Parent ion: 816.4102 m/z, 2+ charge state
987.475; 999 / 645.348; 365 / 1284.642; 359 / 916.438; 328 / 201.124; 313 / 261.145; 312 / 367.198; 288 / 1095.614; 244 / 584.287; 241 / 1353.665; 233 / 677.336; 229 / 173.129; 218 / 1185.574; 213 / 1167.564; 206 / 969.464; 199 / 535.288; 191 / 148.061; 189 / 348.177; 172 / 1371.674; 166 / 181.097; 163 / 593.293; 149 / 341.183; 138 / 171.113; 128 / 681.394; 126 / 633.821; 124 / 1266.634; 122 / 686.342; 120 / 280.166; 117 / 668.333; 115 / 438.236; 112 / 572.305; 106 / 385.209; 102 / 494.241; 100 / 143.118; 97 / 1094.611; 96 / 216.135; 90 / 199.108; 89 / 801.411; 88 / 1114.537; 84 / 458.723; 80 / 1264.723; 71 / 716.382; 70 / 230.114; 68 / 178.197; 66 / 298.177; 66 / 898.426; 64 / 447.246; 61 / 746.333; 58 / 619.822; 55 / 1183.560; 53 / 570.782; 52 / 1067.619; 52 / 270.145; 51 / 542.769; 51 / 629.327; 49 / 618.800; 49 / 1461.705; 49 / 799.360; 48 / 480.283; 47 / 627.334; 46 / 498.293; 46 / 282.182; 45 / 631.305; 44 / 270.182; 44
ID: AVSKGEGTADAPTVSLE
Match probability: 0.99
Alternatives: none found
Modifications: none
Elemental formula: C68H114N18O28
Calculated mass: 1630.8050 Da
Precursor mass error: +0.5 ppm
Share of listed intensity explained: 77%
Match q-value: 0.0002
From protein: Chlorophyll a-b binding protein, chloroplastic (LOC112282490, A0A2K1KKR9)
Species: Physcomitrium patens
Observed mass: 1630.806 Da
Order not fixed by the main ion series: A1-V2, S3-E6, T8-A9
Ion assignments:
987.475; 999 "b11" / 645.348; 365 "y6" / 1284.642; 359 "b14" / 916.438; 328 "b10" / 201.124; 313 "int. TV" / 261.145; 312 "y2" / 367.198; 288 "n/a" / 1095.614; 244 "n/a" / 584.287; 241 "b13-18^2" / 1353.665; 233 "b15-18" / 677.336; 229 "b15-18^2" / 173.129; 218 "int. TV-28" / 1185.574; 213 "b13" / 1167.564; 206 "b13-18" / 969.464; 199 "b11-18" / 535.288; 191 "n/a" / 148.061; 189 "y1" / 348.177; 172 "y3" / 1371.674; 166 "b15" / 181.097; 163 "int. PT-18" / 593.293; 149 "b13^2" / 341.183; 138 "n/a" / 171.113; 128 "b2" / 681.394; 126 "n/a" / 633.821; 124 "b14-18^2" / 1266.634; 122 "b14-18" / 686.342; 120 "b15^2" / 280.166; 117 "int. PTV-18" / 668.333; 115 "n/a" / 438.236; 112 "n/a" / 572.305; 106 "b6" / 385.209; 102 "int. PTVS" / 494.241; 100 "b11^2" / 143.118; 97 "a2" / 1094.611; 96 "n/a" / 216.135; 90 "int. SK" / 199.108; 89 "int. PT" / 801.411; 88 "b9" / 1114.537; 84 "n/a" / 458.723; 80 "b10^2" / 1264.723; 71 "n/a" / 716.382; 70 "y7" / 230.114; 68 "int. GTA" / 178.197; 66 "n/a" / 298.177; 66 "int. PTV" / 898.426; 64 "b10-18" / 447.246; 61 "y4" / 746.333; 58 "n/a" / 619.822; 55 "n/a" / 1183.560; 53 "n/a" / 570.782; 52 "n/a" / 1067.619; 52 "n/a" / 270.145; 51 "int. APT" / 542.769; 51 "b12^2" / 629.327; 49 "b7" / 618.800; 49 "n/a" / 1461.705; 49 "y15" / 799.360; 48 "n/a" / 480.283; 47 "n/a" / 627.334; 46 "y6-18" / 498.293; 46 "int. PTVSL" / 282.182; 45 "n/a" / 631.305; 44 "n/a" / 270.182; 44 "n/a"

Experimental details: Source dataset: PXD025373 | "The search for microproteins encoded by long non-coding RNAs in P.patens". Organism(s): Physcomitrium patens. Peptidomic mass spectrometry of the moss Physcomitrella patens was used to validate translation of small open reading frames predicted in long non-coding RNAs. The sample: material: gametophore; extract: endogenous peptides. A protease was not used on the sample before the peptides were measured. Precursors were fragmented using HCD; instrument: Q Exactive HF.